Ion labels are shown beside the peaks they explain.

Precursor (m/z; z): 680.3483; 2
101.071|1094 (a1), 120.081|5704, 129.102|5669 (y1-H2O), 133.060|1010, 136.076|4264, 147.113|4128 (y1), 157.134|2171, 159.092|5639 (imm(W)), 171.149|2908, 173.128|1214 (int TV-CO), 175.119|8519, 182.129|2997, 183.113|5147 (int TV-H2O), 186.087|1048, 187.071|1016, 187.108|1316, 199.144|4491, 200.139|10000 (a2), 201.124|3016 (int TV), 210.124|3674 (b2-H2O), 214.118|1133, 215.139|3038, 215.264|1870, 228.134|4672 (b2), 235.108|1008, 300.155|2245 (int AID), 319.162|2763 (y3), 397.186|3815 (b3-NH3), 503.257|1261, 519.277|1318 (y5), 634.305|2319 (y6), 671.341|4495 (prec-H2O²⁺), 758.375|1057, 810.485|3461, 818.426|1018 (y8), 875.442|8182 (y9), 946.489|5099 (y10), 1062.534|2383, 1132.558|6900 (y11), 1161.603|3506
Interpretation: QVWAGAIDTVGDK [very high, 99%]
Monoisotopic mass: 1358.6830 Da | Explained intensity: 60% | Bond coverage: 8 of 12 | Order taken from the database: Q1-V2, A6-I7, T9-V10, G11-D12

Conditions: Digest: trypsin. Instrument of acquisition: Q Exactive HF.